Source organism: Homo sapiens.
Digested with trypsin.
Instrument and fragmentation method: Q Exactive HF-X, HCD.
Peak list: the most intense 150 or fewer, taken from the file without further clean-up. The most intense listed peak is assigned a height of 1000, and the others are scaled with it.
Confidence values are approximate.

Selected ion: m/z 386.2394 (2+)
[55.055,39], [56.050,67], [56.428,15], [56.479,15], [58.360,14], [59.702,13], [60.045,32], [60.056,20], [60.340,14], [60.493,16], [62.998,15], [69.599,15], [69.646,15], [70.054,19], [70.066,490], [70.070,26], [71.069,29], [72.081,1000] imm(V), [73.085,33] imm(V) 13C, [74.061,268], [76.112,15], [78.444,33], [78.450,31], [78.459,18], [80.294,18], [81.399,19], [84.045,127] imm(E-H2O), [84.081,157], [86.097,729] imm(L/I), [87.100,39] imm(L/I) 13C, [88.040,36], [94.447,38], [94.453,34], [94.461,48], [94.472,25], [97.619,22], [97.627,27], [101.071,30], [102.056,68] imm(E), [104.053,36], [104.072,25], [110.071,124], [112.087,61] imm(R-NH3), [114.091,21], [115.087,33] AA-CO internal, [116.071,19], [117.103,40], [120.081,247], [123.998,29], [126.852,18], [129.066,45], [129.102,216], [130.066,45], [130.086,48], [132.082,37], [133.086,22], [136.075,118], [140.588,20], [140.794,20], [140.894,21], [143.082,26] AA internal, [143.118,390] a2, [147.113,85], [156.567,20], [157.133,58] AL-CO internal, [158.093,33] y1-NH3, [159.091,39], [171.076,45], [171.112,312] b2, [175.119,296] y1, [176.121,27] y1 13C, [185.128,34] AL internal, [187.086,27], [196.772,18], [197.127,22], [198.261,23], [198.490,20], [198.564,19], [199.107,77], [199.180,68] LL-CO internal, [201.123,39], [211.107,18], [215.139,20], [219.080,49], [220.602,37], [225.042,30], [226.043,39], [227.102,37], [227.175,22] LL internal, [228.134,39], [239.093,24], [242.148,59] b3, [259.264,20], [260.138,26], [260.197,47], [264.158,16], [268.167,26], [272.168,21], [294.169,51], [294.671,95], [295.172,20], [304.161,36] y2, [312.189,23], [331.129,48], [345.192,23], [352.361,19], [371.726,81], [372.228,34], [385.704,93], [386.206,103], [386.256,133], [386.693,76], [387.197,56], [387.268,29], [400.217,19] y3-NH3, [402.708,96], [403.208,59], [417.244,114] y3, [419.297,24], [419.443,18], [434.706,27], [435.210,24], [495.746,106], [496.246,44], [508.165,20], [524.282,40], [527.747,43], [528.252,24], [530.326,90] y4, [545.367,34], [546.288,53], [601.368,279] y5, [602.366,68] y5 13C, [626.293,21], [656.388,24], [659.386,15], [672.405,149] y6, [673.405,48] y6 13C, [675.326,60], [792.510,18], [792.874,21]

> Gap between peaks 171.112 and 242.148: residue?
A difference of 71.036 is observed; it matches alanine (A), residue mass 71.037.

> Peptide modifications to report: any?
Negative.

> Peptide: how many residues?
Residues: 7.

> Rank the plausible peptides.
- VAALLER | 0.99

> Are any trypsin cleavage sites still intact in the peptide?
There are none.

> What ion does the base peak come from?
m/z 72.081 represents imm(V), namely the immonium ion of valine.

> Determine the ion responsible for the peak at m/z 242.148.
At m/z 242.148: b3, corresponding to the first 3 residues (VAA), charge 1+.

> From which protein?
Tyrosine-protein phosphatase non-receptor type 23 (PTPN23, Q9H3S7), residues 686 to 692.